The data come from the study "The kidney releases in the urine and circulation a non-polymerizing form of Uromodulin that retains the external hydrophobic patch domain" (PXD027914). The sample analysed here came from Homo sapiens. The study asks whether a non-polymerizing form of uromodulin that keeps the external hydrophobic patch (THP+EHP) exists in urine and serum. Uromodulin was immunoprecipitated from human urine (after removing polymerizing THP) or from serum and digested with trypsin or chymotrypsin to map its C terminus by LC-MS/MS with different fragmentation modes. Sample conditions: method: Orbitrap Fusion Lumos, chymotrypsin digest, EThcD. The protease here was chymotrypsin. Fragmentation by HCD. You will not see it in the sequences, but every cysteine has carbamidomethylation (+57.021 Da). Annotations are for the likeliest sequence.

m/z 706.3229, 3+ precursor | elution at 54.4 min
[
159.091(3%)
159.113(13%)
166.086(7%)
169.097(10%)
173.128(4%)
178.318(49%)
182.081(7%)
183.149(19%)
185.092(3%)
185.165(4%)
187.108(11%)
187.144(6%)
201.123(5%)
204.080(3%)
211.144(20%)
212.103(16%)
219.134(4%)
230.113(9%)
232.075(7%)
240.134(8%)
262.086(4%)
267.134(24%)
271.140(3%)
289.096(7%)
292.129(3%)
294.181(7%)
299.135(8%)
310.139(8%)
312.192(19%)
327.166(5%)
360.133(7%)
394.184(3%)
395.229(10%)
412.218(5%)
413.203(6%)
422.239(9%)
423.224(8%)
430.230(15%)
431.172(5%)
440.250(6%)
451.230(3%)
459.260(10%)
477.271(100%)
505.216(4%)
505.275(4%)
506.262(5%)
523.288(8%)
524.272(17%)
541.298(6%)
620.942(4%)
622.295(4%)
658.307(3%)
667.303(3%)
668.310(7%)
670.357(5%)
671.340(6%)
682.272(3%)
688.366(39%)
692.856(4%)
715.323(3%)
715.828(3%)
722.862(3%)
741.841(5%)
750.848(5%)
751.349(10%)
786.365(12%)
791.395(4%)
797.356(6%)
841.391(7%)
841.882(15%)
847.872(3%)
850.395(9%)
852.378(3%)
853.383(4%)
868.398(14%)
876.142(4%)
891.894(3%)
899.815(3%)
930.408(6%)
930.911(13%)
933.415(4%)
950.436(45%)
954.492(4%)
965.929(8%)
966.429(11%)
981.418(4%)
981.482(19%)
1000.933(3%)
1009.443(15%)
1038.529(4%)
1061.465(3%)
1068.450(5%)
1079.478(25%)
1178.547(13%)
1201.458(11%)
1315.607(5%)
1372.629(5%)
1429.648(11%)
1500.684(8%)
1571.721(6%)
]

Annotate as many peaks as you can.
166.086 -> y1 +F, 267.134 -> y2 +T, 667.303 -> y5 +RN[Deamidated]E, 853.383 -> y6 +W, 950.436 -> y7 +P, 1079.478 -> y8 +E, 1178.547 -> y9 +V, 1315.607 -> y10 +H, 658.307 -> y10++, 1372.629 -> y11 +G, 1429.648 -> y12 +G, 715.323 -> y12++, 1500.684 -> y13 +A, 750.848 -> y13++, 1571.721 -> y14 +A, 786.365 -> y14++, 850.395 -> y15++ +Q, 930.408 -> y16++ +C, 965.929 -> y17++ +A, 1009.443 -> y18++ +S, 187.108 -> b2 +VS, 933.415 -> y7-NH3, 1061.465 -> y8-H2O, 741.841 -> y13-H2O++, 841.391 -> y15-H2O++, 841.882 -> y15-NH3++, 1000.933 -> y18-NH3++, 169.097 -> b2-H2O, 240.134 -> b3-H2O, 159.113 -> a2, 271.140 -> int. QAA, 360.133 -> int. ACQ, 431.172 -> int. ACQA, 159.091 -> imm(W), 715.828 -> y12++ 13C, 751.349 -> y13++ 13C, 930.911 -> y16++ 13C, 966.429 -> y17++ 13C

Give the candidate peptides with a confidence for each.
VSACQAAGGHVEPWRN[Deamidated]ETF 0.98

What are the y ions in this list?
y1, y2, y5, y6, y7, y8, y9, y10, y11, y12, y13, y14, y15, y16, y17 and y18.

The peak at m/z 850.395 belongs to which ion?
The annotation at m/z 850.395 is y15++, which stands for the last 15 residues (QAAGGHVEPWRNETF), charge 2+.

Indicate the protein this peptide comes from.
IgGFc-binding protein (FCGBP, Q9Y6R7), residues 3911 to 3929.